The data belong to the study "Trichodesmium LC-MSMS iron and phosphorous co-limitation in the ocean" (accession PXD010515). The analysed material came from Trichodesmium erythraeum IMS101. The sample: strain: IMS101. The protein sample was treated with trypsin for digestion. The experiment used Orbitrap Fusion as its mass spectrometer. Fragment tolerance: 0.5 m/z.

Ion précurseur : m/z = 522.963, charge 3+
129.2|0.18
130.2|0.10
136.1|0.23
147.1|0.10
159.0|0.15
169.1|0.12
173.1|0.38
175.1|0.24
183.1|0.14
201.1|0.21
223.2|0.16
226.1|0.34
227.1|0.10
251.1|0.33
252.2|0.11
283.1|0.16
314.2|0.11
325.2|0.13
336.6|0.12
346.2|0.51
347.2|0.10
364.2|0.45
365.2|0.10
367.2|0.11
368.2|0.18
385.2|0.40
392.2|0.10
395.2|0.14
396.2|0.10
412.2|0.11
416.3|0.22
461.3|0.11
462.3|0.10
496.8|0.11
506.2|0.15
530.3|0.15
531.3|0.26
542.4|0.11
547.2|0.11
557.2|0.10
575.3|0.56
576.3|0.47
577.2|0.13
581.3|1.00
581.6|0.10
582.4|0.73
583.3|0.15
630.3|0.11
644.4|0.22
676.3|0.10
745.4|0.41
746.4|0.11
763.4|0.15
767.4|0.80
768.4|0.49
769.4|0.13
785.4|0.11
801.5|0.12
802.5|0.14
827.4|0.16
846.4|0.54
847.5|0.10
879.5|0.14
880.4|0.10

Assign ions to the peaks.
ion	m/z
y1	175.1
a2	223.2
b2	251.1
b6²⁺	336.6
b3-H2O	346.2
b3	364.2
b3 iso1	365.2
y3-H2O	367.2
y3-NH3	368.2
y3	385.2
b4	461.3
y9²⁺	496.8
b10²⁺	542.4
b5-H2O	557.2
b5	575.3
y5	581.3
a6	644.4
y7	767.4
y7 iso1	768.4

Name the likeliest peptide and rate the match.
HLLPNPQGEPVPLR 0.99

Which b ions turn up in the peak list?
b2, b3, b4, b5, b6 and b10.